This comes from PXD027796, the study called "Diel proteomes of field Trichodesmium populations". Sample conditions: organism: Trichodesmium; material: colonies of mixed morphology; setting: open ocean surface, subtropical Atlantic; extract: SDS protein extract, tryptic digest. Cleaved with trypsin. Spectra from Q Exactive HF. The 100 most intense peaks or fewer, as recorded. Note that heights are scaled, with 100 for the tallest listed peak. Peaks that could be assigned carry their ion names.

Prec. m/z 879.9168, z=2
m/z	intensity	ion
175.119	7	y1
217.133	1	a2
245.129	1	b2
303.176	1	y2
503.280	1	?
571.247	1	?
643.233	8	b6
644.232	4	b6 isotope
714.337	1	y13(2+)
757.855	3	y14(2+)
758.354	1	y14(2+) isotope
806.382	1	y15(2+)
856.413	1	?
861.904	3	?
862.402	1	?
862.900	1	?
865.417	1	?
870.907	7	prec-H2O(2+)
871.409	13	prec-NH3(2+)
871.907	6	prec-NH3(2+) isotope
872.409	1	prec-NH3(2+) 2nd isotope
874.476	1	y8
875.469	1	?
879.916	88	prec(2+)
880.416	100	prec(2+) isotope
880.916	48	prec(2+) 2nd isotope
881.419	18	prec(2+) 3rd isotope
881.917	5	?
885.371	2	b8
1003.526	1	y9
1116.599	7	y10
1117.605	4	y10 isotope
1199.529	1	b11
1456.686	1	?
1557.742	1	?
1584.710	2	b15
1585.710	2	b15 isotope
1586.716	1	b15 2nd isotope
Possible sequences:
- FPSSSDLESVQGSIQR and a sodium ion in place of a proton (+21.982 Da), position not fixed by the fragments - high, 90%